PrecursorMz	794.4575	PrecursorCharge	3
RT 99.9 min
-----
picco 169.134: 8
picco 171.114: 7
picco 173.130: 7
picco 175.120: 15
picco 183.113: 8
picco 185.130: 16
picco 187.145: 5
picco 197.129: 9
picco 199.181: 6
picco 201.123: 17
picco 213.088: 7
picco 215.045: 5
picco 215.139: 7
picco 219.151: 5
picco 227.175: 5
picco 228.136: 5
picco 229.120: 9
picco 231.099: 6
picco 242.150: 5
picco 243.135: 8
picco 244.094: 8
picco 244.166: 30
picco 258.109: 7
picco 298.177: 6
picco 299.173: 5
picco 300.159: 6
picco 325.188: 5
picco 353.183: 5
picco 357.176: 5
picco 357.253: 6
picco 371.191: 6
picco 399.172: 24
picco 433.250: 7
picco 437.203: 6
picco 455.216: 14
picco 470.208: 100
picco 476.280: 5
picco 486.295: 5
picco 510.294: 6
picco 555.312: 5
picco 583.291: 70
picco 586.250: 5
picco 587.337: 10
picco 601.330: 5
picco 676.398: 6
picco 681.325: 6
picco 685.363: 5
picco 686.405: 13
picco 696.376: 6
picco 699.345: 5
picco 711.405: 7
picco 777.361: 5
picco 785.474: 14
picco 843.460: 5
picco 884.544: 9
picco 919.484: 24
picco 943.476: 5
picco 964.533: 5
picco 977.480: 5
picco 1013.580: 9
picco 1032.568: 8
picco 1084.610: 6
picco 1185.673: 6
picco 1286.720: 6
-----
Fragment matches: b2 (185.130); internal AGV (228.136); y2 (244.166); internal DAA (258.109); internal AAGV (299.173); y3 (357.253); internal LDAA (371.191); y4 (486.295); b6 (555.312); y5 (587.337); y6 (686.405); b8 (711.405); y7 (785.474); y8 (884.544); b11-H2O (964.533); y9 (1013.580); y10 (1084.610); y11 (1185.673); y12 (1286.720)
Peptide: ALLDAAGVASLLTTAEVVVTEIPK
Confidence: 99%
Close rivals: none
Modifications: none
Molecular formula: C107H185N25O35
Precursor error: +1.8 ppm
Explained intensity: 26%
Backbone bonds with an ion: 14 of 23
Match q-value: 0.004
From protein: 60 kDa heat shock protein, mitochondrial (HSPD1, P10809)
Taxon: Homo sapiens
Peptide ends: one end was not made by the enzyme

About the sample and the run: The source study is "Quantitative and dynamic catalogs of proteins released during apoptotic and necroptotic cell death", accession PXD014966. The sample was prepared from Homo sapiens. Sample details: time: 7 h; method: label-free. Digestion was done with trypsin. These are HCD spectra.